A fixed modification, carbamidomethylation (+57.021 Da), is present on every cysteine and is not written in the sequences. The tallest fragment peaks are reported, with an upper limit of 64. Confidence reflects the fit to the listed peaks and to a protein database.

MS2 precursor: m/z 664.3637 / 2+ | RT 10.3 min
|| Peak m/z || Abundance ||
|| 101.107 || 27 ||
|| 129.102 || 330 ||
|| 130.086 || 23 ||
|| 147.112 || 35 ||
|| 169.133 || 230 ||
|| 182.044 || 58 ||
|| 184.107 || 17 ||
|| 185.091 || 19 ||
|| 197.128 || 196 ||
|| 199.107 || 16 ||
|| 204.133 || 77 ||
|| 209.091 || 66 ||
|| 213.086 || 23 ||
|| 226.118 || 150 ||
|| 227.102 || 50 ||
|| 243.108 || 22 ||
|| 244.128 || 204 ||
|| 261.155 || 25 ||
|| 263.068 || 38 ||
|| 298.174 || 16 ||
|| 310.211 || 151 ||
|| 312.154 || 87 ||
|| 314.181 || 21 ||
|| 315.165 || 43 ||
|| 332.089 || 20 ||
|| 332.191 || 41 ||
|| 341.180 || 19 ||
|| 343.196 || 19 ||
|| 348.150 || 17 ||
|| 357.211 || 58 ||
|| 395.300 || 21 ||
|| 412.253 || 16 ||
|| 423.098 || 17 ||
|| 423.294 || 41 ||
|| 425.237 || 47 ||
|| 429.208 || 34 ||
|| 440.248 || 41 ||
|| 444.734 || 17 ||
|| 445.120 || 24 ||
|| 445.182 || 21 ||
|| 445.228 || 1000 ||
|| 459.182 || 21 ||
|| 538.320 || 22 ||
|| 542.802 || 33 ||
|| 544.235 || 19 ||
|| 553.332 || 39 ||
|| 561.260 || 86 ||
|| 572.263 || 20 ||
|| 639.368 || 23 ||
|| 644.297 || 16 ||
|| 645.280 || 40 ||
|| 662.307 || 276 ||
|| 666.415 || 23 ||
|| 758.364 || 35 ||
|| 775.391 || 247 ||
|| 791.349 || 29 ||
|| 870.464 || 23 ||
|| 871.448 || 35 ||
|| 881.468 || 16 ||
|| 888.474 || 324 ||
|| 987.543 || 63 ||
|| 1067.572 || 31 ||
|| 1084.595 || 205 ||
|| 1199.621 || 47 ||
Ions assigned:
* 147.112 = y1
* 204.133 = y2
* 332.191 = y3
* 561.260 = y5
* 662.307 = y6
* 775.391 = y7
* 888.474 = y8
* 987.543 = y9
* 1084.595 = y10
* 542.802 = y10²⁺
* 1199.621 = y11
* 244.128 = b2
* 341.180 = b3
* 440.248 = b4
* 553.332 = b5
* 666.415 = b6
* 129.102 = y1-H2O
* 130.086 = y1-NH3
* 314.181 = y3-H2O
* 315.165 = y3-NH3
* 429.208 = y4-NH3
* 544.235 = y5-NH3
* 644.297 = y6-H2O
* 645.280 = y6-NH3
* 758.364 = y7-NH3
* 870.464 = y8-H2O
* 871.448 = y8-NH3
* 1067.572 = y10-NH3
* 226.118 = b2-H2O
* 227.102 = b2-NH3
* 101.107 = a1
* 412.253 = a4
* 169.133 = internal PV-CO
* 185.091 = internal DP-CO
* 197.128 = internal PV
* 213.086 = internal DP
* 243.108 = internal NQ
* 310.211 = internal PVL
* 312.154 = internal DPV
* 423.294 = internal PVLL
* 425.237 = internal DPVL
* 459.182 = internal TDNQ
* 639.368 = internal PVLLTD
Assignment: KDPVLLTDNQGK
Posterior probability: 0.99
Modifications: none
Molecular formula: C57H98N16O20
Error: -1.1 ppm
From protein: rRNA N-glycosylase (LOC111023563, A0A6J1DRD7)
Residues: 238-249

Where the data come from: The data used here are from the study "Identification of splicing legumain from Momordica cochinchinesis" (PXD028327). Sample source (organism): Momordica cochinchinensis. Experimental condition: material: seed; extract: purified legumain fraction, SDS-PAGE gel band. Proteolytic enzyme: trypsin. Spectra from LTQ Orbitrap Elite, fragmentation method HCD.